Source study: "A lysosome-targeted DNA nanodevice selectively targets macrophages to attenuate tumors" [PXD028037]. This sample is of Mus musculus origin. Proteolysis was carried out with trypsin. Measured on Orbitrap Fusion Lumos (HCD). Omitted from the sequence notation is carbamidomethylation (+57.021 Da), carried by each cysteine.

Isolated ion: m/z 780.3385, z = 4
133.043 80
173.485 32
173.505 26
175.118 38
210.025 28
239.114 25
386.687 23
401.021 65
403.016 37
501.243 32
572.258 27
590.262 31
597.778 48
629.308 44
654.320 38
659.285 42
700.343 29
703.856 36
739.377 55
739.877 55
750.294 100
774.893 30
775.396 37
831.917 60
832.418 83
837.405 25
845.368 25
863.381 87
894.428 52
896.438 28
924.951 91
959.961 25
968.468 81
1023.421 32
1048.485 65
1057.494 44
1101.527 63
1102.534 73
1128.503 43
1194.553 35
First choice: HTSYTCICCSGENAAVLHYGHAGAPNDR
Reliability: confident
Could also be: none close
PTMs: only the fixed ones | Theoretical neutral mass: 3117.3240 Da | Error: +0.3 ppm | Explained intensity: 75% | Backbone bonds with an ion: 21 of 27 | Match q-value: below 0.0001 | Species: Mus musculus | Precursor neutral mass: 3117.325 Da | Residues the ladder does not order: H1-T2, S3-T5, G23-A24, P25-D27
Fragment annotation:
- b6, 750.294
- y18^2, 924.951
- b7, 863.381
- y16^2+i, 832.418
- y19^2, 968.468
- y20^2, 1048.485
- y16^2, 831.917
- y14^2+i, 739.877
- y14^2, 739.377
- y9, 894.428
- y11^2, 597.778
- y6, 629.308
- y10, 1057.494
- y21^2, 1128.503
- y1, 175.118
- y12^2, 654.320
- y15^2+i, 775.396
- y13^2, 703.856
- y11, 1194.553
- y4, 501.243
- b8, 1023.421
- b5, 590.262
- y15^2, 774.893
- y7, 700.343
- y17^2, 896.438
- b5-18, 572.258
- y19-17^2, 959.961
- y8, 837.405
- b7-18, 845.368
- b2, 239.114